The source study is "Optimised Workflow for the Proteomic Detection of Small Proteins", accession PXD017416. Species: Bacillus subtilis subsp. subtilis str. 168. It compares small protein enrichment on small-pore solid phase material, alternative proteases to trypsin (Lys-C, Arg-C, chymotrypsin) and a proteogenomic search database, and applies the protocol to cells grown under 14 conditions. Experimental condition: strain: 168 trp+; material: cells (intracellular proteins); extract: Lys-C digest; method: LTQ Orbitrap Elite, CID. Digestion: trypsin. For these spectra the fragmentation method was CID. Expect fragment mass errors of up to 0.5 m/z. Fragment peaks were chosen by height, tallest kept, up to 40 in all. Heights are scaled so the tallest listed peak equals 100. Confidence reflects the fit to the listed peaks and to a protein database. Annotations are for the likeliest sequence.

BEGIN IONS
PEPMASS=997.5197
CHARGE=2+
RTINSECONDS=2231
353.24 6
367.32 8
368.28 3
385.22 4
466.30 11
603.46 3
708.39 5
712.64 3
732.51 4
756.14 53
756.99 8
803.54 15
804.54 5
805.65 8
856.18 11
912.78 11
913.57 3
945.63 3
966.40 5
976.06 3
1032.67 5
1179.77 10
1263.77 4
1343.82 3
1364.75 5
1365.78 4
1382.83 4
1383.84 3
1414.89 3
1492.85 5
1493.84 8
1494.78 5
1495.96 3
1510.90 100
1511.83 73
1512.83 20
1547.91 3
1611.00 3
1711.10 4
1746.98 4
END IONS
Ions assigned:
mz,ion
367.32,b_4-H2O
385.22,b_4
466.30,b_5-H2O
603.46,y_5
732.51,y_6
756.14,y_13++
803.54,y_7
804.54,y_7 isotope
805.65,y_14++
856.18,y_15++
912.78,y_16++
945.63,b_9-NH3
1032.67,y_9
1179.77,y_10
1492.85,y_13-H2O
1493.84,y_13-NH3
1494.78,y_13-NH3 isotope
1510.90,y_13
1511.83,y_13 isotope
1547.91,b_14
1711.10,y_15
1746.98,b_16
Potential peptides:
* AVITVPAYFNDAERQATK [high, 99%]
Modifications: none | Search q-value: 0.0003 | Neutral mass: 1993.025 Da | Residues whose order the peaks leave open: A1-V2, P6-Y8, N10-D11, Q15-A16, T17-K18